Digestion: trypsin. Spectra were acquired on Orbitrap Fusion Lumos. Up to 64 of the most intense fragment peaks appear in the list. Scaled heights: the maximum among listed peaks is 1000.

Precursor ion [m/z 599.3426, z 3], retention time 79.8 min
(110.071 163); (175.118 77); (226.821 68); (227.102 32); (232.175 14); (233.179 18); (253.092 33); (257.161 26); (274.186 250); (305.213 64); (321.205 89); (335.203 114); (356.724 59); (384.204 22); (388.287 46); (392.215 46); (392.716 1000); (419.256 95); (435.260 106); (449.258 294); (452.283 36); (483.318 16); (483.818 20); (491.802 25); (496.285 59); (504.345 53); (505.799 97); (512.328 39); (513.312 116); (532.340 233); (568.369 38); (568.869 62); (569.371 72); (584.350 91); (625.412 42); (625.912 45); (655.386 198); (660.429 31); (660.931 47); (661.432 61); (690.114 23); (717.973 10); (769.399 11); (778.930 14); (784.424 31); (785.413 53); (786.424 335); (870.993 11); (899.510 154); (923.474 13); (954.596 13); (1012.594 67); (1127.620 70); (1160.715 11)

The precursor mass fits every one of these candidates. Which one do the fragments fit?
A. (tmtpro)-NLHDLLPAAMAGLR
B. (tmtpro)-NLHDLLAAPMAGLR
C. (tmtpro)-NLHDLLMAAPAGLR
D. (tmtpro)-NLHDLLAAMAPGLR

The answer is C, (tmtpro)-NLHDLLMAAPAGLR. Number of matched b and y ions: 12 for A, 12 for B, 16 for C and 14 for D.

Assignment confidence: 0.99
Interpreted peaks:
392.716  b4++
786.424  y8
449.258  b5++
532.340  b2
655.386  y7
110.071  immonium H
899.510  y9
513.312  y5
335.203  b3++
505.799  b6++
419.256  b1
584.350  y6
175.118  y1
1127.620  y11
1012.594  y10
305.213  intact tag
496.285  y5-NH3
504.345  a2
253.092  internal-HD
784.424  b4
257.161  y5++
384.204  b4-NH3++
769.399  y8-NH3